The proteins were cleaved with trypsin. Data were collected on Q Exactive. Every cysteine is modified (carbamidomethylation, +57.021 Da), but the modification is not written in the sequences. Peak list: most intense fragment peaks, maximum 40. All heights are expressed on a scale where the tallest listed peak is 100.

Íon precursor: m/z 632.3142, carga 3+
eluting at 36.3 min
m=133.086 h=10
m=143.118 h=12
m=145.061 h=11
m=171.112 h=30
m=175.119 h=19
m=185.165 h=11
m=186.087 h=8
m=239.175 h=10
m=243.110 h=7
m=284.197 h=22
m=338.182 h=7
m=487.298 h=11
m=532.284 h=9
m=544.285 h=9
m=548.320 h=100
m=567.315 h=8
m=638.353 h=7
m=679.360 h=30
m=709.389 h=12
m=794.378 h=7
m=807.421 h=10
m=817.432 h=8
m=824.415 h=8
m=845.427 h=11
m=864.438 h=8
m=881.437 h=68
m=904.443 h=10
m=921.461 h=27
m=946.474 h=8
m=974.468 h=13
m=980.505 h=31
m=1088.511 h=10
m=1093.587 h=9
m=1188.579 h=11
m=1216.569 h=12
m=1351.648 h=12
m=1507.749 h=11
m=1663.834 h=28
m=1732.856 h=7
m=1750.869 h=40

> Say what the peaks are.
145.061  b2
175.119  y1
186.087  int GQ
243.110  int GGQ
338.182  y2
544.285  b6
548.320  y4
679.360  y5
807.421  y6
817.432  a9
845.427  b9
864.438  y7
904.443  y17++
921.461  y8
946.474  a10
974.468  b10
1088.511  b12
1188.579  a13
1216.569  b13
1351.648  y12
1507.749  y13
1663.834  y15
1732.856  y16-H2O
1750.869  y16

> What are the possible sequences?
SGSGVRPGFEGGQMPLYR 99%
Looks chimeric with: VALVGDAAGYVTK (2+), giving b2 171.112, b3 284.197, y5 567.315, y6 638.353, y7 709.389, y8 824.415, y9 881.437, y10 980.505, y11 1093.587